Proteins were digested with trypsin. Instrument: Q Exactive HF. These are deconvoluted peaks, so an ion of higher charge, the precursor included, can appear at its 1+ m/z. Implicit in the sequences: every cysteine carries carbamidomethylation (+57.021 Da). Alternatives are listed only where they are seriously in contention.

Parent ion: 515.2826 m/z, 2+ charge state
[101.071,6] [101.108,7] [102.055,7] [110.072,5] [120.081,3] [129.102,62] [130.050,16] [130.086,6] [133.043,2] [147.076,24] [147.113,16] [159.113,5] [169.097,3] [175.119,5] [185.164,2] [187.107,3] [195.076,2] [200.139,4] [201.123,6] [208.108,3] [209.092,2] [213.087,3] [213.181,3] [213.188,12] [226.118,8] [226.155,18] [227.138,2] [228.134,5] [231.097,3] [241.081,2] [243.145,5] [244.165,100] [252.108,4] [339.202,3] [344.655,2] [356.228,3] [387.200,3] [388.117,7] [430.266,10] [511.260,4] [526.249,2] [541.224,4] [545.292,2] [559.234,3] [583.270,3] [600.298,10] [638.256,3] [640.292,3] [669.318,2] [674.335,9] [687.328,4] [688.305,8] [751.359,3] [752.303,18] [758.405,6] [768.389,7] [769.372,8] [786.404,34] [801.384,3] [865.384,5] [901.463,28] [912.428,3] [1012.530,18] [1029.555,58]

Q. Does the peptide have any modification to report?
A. Yes. Modification list: deamidation on Q4.

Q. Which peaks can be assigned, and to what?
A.
* 101.108 = a1
* 129.102 = y1-H2O
* 130.086 = y1-NH3
* 147.113 = y1
* 159.113 = internal SV-CO
* 169.097 = internal SV-H2O
* 187.107 = internal SV
* 200.139 = internal NI-CO
* 226.118 = b2-NH3
* 226.155 = y2-H2O
* 227.138 = y2-NH3
* 228.134 = internal NI
* 243.145 = b2
* 244.165 = y2
* 339.202 = b3-NH3
* 356.228 = b3
* 430.266 = y4
* 545.292 = y5
* 583.270 = b5-NH3
* 600.298 = b5
* 669.318 = b6-H2O
* 674.335 = y6
* 687.328 = b6
* 758.405 = a7
* 768.389 = b7-H2O
* 769.372 = b7-NH3
* 786.404 = b7
* 901.463 = y8
* 1029.555 = p

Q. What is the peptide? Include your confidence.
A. KNIQ(+0.98)DSVPK
Assignment confidence: confident

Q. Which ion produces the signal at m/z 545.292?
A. You are looking at y5 at m/z 545.292, which corresponds to the last 5 residues (DSVPK), charge 1+.

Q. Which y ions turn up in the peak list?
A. y1, y2, y4, y5, y6 and y8.

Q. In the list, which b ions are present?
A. b2, b3, b5, b6 and b7.